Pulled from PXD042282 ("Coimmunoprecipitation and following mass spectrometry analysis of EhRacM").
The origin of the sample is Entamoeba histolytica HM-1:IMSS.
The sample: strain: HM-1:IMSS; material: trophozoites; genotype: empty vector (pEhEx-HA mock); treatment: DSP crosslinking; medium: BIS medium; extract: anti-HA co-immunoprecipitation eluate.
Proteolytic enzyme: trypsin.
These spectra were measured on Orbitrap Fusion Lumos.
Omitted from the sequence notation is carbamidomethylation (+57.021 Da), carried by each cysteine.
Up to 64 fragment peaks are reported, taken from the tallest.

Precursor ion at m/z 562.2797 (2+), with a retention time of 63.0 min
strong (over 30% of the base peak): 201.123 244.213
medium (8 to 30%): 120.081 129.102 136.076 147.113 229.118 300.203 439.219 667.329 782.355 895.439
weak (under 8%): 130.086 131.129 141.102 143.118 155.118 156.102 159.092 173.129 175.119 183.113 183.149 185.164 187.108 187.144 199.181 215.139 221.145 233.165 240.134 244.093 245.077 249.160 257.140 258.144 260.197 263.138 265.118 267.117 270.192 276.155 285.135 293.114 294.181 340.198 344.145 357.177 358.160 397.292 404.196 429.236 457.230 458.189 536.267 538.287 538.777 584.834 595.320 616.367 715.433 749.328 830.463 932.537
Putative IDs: {"DILDEVYEK": "firm, 99%"}
Molecular formula: C50H78N10O19
Cleavages seen: 7 of 8
Protein: TPR repeat protein (EHI_023300, C4LUP1)
Protein positions: 113-121
Neutral mass: 1122.545 Da
Residues the ladder does not order: D1-I2
Annotation: 201.123 = a_2, 895.439 = y_7, 229.118 = b_2, 782.355 = y_6, 147.113 = y_1, 439.219 = y_3, 136.076 = imm Y, 129.102 = y_1-H2O, 667.329 = y_5, 130.086 = y_1-NH3, 358.160 = internal LDE, 344.145 = internal DEV, 245.077 = internal DE, 258.144 = y_2-H2O, 538.287 = y_4, 457.230 = b_4, 276.155 = y_2, 293.114 = internal YE, 263.138 = internal VY, 429.236 = a_4, 265.118 = internal YE-CO